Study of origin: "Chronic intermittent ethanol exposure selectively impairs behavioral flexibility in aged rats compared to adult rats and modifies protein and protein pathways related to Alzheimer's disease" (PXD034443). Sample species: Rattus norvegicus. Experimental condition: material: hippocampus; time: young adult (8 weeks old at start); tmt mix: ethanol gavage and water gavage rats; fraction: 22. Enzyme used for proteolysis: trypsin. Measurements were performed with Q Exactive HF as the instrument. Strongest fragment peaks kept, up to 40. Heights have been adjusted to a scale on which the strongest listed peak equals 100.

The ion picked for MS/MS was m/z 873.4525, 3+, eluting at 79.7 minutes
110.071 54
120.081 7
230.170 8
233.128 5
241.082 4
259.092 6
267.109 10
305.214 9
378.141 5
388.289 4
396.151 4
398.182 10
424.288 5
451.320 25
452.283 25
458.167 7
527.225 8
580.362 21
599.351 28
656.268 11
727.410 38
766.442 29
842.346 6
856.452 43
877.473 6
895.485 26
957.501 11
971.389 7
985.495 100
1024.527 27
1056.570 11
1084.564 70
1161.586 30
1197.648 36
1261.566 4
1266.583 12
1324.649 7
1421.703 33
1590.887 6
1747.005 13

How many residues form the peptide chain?
The peptide is 15 residues long.

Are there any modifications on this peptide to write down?
Yes, a TMTpro tag on the N-terminus and a TMTpro tag on K15.

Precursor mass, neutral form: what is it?
The expression (m/z − 1.00728) × 3 evaluates to 2617.336 Da.

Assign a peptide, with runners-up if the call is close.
{"[+304.2071]-FFQEEVIPYHEEWEK[+304.2071]": 0.99}

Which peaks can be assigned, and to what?
110.07 = Imm-H; 120.08 = Imm-F; 241.08 = internal-EE-H2O; 259.09 = internal-EE; 267.11 = internal-HE; 305.21 = whole tag; 378.14 = internal-HEE-H2O; 396.15 = internal-HEE; 398.18 = internal-PYH; 424.29 = a1; 451.32 = y1; 452.28 = b1; 527.23 = internal-PYHE; 580.36 = y2; 599.35 = b2; 656.27 = internal-PYHEE; 727.41 = b3; 766.44 = y3; 842.35 = internal-PYHEEW; 856.45 = b4; 877.47 = y4-H2O; 895.49 = y4; 957.50 = a5; 985.50 = b5; 1024.53 = y5; 1056.57 = a6; 1084.56 = b6; 1161.59 = y6; 1197.65 = b7; 1324.65 = y7; 1421.70 = y8

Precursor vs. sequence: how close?
With a calculated m/z of 873.4523, the error comes to +0.3 ppm.

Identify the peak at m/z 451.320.
The annotation at m/z 451.320 is y1, which stands for the last residue (K), charge 1+.